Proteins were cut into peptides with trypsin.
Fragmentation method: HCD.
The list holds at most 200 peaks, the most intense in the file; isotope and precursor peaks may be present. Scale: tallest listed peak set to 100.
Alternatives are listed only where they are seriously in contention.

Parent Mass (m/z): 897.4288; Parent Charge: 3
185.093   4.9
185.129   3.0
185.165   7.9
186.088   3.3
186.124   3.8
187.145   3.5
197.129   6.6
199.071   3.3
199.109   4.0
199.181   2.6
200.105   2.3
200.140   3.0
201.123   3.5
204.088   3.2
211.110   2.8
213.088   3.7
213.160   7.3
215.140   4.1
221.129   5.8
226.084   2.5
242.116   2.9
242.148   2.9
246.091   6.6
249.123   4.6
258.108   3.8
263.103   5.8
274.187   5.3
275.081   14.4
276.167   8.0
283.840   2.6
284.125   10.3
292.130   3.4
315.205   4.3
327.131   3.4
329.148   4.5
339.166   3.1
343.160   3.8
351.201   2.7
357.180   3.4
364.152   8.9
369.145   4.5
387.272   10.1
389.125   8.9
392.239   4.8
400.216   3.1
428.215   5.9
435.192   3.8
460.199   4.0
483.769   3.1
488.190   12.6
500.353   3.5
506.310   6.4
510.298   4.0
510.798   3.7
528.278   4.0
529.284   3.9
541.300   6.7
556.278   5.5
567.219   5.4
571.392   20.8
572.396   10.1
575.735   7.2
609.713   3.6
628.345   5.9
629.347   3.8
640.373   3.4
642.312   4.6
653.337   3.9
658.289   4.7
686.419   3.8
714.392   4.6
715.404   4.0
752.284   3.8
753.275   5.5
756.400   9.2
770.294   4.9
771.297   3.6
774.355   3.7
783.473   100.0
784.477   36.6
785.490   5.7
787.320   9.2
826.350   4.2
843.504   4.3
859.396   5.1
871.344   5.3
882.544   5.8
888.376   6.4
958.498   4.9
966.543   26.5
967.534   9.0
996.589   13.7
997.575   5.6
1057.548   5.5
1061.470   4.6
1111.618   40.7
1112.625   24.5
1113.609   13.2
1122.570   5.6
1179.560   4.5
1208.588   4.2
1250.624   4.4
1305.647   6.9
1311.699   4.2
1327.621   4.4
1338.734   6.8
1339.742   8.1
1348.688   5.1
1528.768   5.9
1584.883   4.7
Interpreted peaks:
274.19 y2
387.27 y3
500.35 y4
571.39 y5
686.42 y6
783.47 y7
392.24 y7++
882.54 y8
996.59 y9
1111.62 y10
1338.73 y12
1208.59 y22++
275.08 b2
389.13 b3
488.19 b4
787.32 b7
888.38 b8
770.29 b7-NH3
871.34 b8-NH3
460.20 a4
185.09 int(PD-CO)
185.13 int(AI)
185.17 int(IV-CO)
186.09 int(NA)
197.13 int(VP)
213.09 int(PD)
213.16 int(IV)
221.13 int(TF-CO)
246.09 int(MN)
249.12 int(TF)
263.10 int(FD)
284.13 int(PDA)
329.15 int(DNV)
343.16 int(NID)
364.15 int(TFD)
572.40 y5 M+1
771.30 b7-NH3 M+1
784.48 y7 M+1
1112.63 y10 M+1
1339.74 y12 M+1
Proposed peptides:
#1 NC[+57.0215]NVNNATFDAMNIDNVPDAIIVR, 0.99
Molecular formula: C112H180N34O39S2
Calculated mass: 2689.2588 Da
Mass error: +2.1 ppm
Share of listed intensity explained: 57%
Cleavages seen: 15 of 23
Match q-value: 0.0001